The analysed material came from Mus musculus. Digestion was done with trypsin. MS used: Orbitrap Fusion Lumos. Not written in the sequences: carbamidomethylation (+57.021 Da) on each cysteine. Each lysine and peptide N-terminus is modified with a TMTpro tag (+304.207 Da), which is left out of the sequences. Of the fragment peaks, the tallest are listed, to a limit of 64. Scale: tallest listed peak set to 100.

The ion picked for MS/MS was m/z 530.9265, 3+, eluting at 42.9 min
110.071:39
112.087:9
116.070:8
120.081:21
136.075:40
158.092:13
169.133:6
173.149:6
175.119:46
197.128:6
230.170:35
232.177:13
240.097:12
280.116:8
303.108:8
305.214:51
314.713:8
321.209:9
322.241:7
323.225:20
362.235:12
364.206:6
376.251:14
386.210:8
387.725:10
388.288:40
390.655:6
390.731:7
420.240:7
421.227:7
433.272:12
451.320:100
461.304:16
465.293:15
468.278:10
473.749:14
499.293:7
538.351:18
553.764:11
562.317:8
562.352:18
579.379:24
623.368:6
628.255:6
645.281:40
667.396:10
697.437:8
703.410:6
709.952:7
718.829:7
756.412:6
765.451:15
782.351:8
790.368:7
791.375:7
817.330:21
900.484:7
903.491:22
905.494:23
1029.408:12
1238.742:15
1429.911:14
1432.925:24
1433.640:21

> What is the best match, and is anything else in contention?
TRPDGN[+0.9840]CFYR (99%)

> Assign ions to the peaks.
| m/z | ion |
|---|---|
| 112.087 | immonium R-NH3 |
| 120.081 | immonium F |
| 136.075 | immonium Y |
| 158.092 | y1-NH3 |
| 175.119 | y1 |
| 305.214 | intact tag |
| 321.209 | b3-H2O^2 |
| 387.725 | b4^2 |
| 473.749 | b6^2 |
| 553.764 | b7^2 |
| 628.255 | y4-NH3 |
| 645.281 | y4 |
| 817.330 | y6 |
| 1029.408 | y8 |

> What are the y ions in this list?
y1, y4, y6 and y8.

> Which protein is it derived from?
Ubiquitin thioesterase OTUB1 (Otub1, Q7TQI3), residues 85 to 94.

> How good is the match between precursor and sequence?
m/z (calc) = 530.9266; error = -0.3 ppm.